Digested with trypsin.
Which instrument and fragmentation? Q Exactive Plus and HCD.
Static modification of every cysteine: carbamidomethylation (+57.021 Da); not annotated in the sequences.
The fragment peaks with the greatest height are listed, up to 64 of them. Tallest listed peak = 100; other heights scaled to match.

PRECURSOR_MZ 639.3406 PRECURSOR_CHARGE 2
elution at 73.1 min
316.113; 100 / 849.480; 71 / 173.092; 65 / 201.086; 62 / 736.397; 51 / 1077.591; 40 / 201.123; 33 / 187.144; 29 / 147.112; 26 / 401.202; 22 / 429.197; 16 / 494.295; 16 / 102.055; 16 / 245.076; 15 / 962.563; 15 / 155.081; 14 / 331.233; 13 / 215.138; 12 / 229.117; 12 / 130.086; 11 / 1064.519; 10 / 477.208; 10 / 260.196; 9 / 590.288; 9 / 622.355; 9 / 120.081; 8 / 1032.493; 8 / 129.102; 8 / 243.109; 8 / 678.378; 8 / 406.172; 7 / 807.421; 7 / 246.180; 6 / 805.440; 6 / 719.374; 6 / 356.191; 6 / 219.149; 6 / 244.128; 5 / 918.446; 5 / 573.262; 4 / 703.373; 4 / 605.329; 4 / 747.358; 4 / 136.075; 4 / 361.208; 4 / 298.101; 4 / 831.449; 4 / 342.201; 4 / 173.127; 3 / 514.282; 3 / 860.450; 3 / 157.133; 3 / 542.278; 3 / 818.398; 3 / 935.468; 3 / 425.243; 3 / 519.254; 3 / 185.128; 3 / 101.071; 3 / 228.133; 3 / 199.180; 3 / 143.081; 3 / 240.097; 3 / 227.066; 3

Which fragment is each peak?
147.112 y(1) | 260.196 y(2) | 331.233 y(3) | 494.295 y(4) | 622.355 y(5) | 736.397 y(6) | 849.480 y(7) | 425.243 y(7) 2+ | 962.563 y(8) | 1077.591 y(9) | 201.086 b(2) | 316.113 b(3) | 429.197 b(4) | 542.278 b(5) | 129.102 y(1)-H2O | 130.086 y(1)-NH3 | 605.329 y(5)-NH3 | 719.374 y(6)-NH3 | 298.101 b(3)-H2O | 173.092 a(2) | 401.202 a(4) | 514.282 a(5) | 157.133 AI-CO internal | 185.128 AI internal | 201.123 DI-CO internal | 227.066 ED-H2O internal | 228.133 LN internal | 229.117 DI internal | 243.109 NQ internal | 245.076 ED internal | 342.201 DIL internal | 356.191 LNQ internal | 406.172 NQY internal | 477.208 NQYA internal | 519.254 LNQY internal | 101.071 immonium Q | 102.055 immonium E | 136.075 immonium Y

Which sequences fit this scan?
{"AEDILNQYAIK": "very strong, 99%"}
Probable second peptide in the scan: TLEQEGFLDVK (2+, m/z 639.83): 215.138 b(2) | 246.180 y(2) | 361.208 y(3) | 678.378 y(6) | 807.421 y(7) | 1064.519 y(9)